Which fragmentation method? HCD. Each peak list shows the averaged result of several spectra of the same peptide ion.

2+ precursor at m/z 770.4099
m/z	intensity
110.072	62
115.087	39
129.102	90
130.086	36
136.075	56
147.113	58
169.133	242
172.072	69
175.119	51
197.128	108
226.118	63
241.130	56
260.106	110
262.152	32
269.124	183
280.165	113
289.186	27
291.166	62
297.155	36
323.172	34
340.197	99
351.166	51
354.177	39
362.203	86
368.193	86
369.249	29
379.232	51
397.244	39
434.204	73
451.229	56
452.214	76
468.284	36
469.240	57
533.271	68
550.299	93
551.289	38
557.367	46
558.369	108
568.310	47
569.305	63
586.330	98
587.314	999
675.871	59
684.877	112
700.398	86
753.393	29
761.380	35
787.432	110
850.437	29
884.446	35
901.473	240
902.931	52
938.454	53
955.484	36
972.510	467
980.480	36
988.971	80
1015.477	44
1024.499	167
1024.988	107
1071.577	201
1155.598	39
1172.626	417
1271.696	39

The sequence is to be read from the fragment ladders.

The precursor has m/z 770.4099 and charge 2+, which gives a neutral mass of 1538.805 Da.

Starting from water plus a proton (19.018), the y series reads from the C-terminus:
y1 147.113: +128.095 = K
y3 291.166: +144.053 = tentatively G + S, order unknown
y4 362.203: +71.037 = A
y6 587.314: +225.111 = tentatively P + Q, order unknown
y7 700.398: +113.084 = L/I
y8 787.432: +87.034 = S
y9 901.473: +114.041 = N
y10 972.510: +71.037 = A
y11 1071.577: +99.067 = V
y12 1172.626: +101.049 = T
y13 1271.696: +99.070 = V
Final y -> MH+: 268.12 = tentatively H + M, order unknown

In the b series, reading runs from the N-terminus and begins at a proton (1.007):
b2 172.072: +171.065 = tentatively G + N, order unknown
b3 269.124: +97.052 = P
b4 368.193: +99.069 = V
b5 469.240: +101.047 = T
b6 568.310: +99.070 = V
b8 753.393: +185.083 = tentatively A + N, or G + Q, order unknown

Reading, N- to C-terminus: [gap 171.065]PVTVANSL[gap 225.111]A[gap 144.053]K (unresolved stretches are given as masses). L = Leu or Ile.

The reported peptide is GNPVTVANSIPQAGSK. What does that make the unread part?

171.065 Da is GN, whose residues add up to 171.064.
225.111 Da is PQ, whose residues add up to 225.111.
144.053 Da is GS, whose residues add up to 144.053.
Total: 1538.805 Da calculated, 1538.805 Da from the precursor.

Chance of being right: 99%
Peak labels: [(129.102, "y1-H2O"), (130.086, "y1-NH3"), (147.113, "y1"), (169.133, "PV-CO internal"), (172.072, "b2"), (197.128, "PV internal"), (226.118, "PQ internal"), (241.130, "a3"), (269.124, "b3"), (291.166, "y3"), (297.155, "PQA internal"), (340.197, "a4"), (351.166, "b4-NH3"), (354.177, "PQAG internal"), (362.203, "y4"), (368.193, "b4"), (397.244, "PVTV internal"), (452.214, "b5-NH3"), (468.284, "PVTVA internal"), (469.240, "b5"), (550.299, "b6-H2O"), (568.310, "b6"), (569.305, "y6-H2O"), (587.314, "y6"), (675.871, "y14-H2O(2+)"), (684.877, "y14(2+)"), (700.398, "y7"), (753.393, "b8"), (787.432, "y8"), (884.446, "y9-NH3"), (901.473, "y9"), (955.484, "y10-NH3"), (972.510, "y10"), (1071.577, "y11"), (1155.598, "y12-NH3"), (1172.626, "y12"), (1271.696, "y13")]